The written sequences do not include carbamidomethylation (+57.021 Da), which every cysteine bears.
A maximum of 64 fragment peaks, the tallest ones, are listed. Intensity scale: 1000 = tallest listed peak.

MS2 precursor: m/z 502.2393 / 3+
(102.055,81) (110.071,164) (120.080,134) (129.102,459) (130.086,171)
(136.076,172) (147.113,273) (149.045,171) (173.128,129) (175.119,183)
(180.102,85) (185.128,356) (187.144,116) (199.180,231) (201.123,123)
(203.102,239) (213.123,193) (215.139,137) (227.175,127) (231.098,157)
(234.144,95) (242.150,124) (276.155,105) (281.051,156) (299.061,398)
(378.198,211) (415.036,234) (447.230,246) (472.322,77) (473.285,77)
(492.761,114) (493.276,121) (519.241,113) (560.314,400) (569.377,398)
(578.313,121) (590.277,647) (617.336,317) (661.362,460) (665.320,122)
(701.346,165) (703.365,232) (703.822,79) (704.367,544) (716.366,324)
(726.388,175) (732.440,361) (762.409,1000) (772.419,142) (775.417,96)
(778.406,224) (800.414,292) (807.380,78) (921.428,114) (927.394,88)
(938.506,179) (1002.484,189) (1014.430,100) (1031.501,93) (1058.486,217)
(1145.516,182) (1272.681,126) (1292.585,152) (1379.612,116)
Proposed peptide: [Delta:H(2)C(2)]-VSFSHNNDSLGSSK
Certainty: likely, 80%
Lower-ranked matches: nothing close
Precursor neutral mass: 1503.696 Da
Fragment ions: 110.071 imm H, 120.080 imm F, 129.102 y1-H2O, 130.086 y1-NH3, 147.113 y1, 185.128 a2, 213.123 b2, 234.144 y2, 378.198 y4, 578.313 y6, 807.380 y8, 921.428 y9, 927.394 b8, 1014.430 b9, 1058.486 y10, 1145.516 y11, 1292.585 y12, 1379.612 y13

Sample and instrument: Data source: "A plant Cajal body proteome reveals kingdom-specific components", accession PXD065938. The sample comes from Nicotiana benthamiana. Conditions of this sample: material: leaf nuclear fractions and isolated Cajal bodies; extract: fluorescence-activated sorted nuclei and particles, crosslink reversed; method: label-free, Orbitrap Exploris 480, top20 HCD; pooled peak list. Peptides were generated by digestion with trypsin. Processing: isotope clusters collapsed and converted to charge 1; other peaks left as measured.